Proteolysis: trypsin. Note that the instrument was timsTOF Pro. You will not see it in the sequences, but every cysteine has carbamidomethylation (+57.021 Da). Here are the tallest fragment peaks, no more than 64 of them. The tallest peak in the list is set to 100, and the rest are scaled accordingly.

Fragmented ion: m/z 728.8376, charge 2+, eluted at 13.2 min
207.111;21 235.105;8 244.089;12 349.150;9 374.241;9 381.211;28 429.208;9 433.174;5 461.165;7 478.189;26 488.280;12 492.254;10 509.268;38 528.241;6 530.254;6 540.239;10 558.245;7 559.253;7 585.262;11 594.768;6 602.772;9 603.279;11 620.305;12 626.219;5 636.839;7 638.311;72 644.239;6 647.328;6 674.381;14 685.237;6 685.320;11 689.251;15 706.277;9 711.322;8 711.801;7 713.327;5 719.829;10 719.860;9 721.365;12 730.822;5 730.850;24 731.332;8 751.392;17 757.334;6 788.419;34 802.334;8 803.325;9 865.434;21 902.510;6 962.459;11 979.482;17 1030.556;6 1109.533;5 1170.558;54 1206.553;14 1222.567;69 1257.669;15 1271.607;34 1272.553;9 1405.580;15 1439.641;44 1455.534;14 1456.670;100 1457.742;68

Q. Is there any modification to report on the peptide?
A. No, none.

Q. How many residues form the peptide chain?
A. It has 12 residues.

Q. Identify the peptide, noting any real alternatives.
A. SFNENNIEQYAK [99%]

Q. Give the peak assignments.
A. 207.111 -> a2, 235.105 -> b2, 349.150 -> b3, 381.211 -> y3, 461.165 -> b4-NH3, 478.189 -> b4, 509.268 -> y4, 602.772 -> y10-H2O(2+), 603.279 -> y10-NH3(2+), 620.305 -> y5-H2O, 638.311 -> y5, 685.320 -> y11(2+), 689.251 -> b6-NH3, 706.277 -> b6, 719.829 -> parent-H2O(2+), 751.392 -> y6, 802.334 -> b7-NH3, 865.434 -> y7, 962.459 -> y8-NH3, 979.482 -> y8, 1222.567 -> y10, 1456.670 -> parent

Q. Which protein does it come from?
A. Transcription initiation factor TFIID subunit 8 (TAF8, Q03750), residues 269 to 280.